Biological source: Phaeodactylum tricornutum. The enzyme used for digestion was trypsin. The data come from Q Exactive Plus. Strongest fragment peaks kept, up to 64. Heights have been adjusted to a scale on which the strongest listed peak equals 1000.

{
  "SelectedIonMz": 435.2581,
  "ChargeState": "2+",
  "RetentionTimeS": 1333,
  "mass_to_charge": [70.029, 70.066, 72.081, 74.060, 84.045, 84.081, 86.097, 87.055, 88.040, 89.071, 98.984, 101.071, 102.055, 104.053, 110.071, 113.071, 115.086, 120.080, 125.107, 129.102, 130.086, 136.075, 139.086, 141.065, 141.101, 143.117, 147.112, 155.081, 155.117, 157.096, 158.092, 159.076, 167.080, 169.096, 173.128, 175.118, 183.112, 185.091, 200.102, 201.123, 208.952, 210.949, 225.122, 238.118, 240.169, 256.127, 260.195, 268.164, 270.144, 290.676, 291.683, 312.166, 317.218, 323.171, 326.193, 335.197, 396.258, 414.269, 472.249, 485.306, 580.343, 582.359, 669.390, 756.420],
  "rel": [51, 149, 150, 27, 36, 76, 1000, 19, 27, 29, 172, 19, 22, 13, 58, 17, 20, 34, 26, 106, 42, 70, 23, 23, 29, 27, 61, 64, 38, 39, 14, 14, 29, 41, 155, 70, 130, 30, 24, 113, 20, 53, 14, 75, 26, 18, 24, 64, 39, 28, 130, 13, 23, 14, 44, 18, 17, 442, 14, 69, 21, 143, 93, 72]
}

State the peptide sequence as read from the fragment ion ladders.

The precursor m/z of 435.2581 at charge 2+ translates to a neutral mass of 868.502 Da.

y-ion ladder, read starting at the C-terminus, from H2O plus a proton (19.018):
y1 147.112: +128.094 = K
y2 260.195: +113.083 = L/I
y3 317.218: +57.023 = G
y4 414.269: +97.051 = P
y5 485.306: +71.037 = A
y6 582.359: +97.053 = P
y7 669.390: +87.031 = S
y8 756.420: +87.030 = S
Gap between the last y ion and the whole peptide (MH+): 113.09 = L/I

We match the spectrum to LSSPAPGIK, calculated mass 868.502 Da. The masses do not tell L from I, so that choice is not read from the ladders.

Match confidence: 99%
Assigned peaks: 147.112 [y1 +K], 260.195 [y2 +I], 317.218 [y3 +G], 414.269 [y4 +P], 485.306 [y5 +A], 582.359 [y6 +P], 291.683 [y6(2+)], 669.390 [y7 +S], 335.197 [y7(2+)], 756.420 [y8 +S], 201.123 [b2 +LS], 129.102 [y1-H2O], 130.086 [y1-NH3], 396.258 [y4-H2O], 326.193 [y7-H2O(2+)], 183.112 [b2-H2O], 270.144 [b3-H2O], 173.128 [a2], 141.101 [int(PA-CO)], 155.081 [int(PG)], 157.096 [int(SP-CO)], 167.080 [int(SP-H2O)], 169.096 [int(PA)], 185.091 [int(SP)], 238.118 [int(SPA-H2O)], 256.127 [int(SPA)], 268.164 [int(PGI)], 323.171 [int(PAPG)], 70.066 [imm P], 84.081 [imm K-NH3], 86.097 [imm L/I]